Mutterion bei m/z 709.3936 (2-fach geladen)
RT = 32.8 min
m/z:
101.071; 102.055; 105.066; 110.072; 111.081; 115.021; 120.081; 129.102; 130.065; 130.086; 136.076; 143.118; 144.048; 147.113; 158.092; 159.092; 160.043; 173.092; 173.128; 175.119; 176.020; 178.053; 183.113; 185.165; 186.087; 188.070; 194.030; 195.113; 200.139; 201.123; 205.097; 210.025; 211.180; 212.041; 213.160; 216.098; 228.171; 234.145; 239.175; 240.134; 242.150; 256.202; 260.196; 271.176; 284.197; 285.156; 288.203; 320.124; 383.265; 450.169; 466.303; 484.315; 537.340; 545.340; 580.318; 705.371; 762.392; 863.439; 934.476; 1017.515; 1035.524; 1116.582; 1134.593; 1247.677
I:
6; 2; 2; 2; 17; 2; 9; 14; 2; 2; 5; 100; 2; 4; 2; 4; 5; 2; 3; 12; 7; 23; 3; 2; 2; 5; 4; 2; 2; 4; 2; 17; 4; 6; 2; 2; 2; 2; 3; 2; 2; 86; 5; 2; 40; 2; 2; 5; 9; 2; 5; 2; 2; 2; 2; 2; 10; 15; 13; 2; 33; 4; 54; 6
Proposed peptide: [+57.0215]-IIVTATGC[+57.0215]SGIIR
Conf.: 80%
Runners-up: another sequence or form 20%
Neutral mass: 1416.773 Da
Ions assigned: 175.119 is y1+, 288.203 is y2+, 545.340 is y5+, 705.371 is y6+, 762.392 is y7+, 863.439 is y8+, 934.476 is y9+, 1035.524 is y10+, 1134.593 is y11+, 1247.677 is y12+, 284.197 is b2+, 383.265 is b3+, 484.315 is b4+, 158.092 is y1-NH3+, 271.176 is y2-NH3+, 1116.582 is y11-H2O+, 466.303 is b4-H2O+, 537.340 is b5-H2O+, 143.118 is a1+, 256.202 is a2+, 173.092 is int. TA, 173.128 is int. VT-CO, 183.113 is int. VT-H2O, 185.165 is int. IV-CO, 201.123 is int. VT, 213.160 is int. IV

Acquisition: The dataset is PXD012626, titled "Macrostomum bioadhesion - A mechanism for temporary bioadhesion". The sample was prepared from Macrostomum lignano. Sample conditions: strain: DV1; material: adhesive footprints. Digestion was done with trypsin. Instrument = Q Exactive; fragmentation = HCD.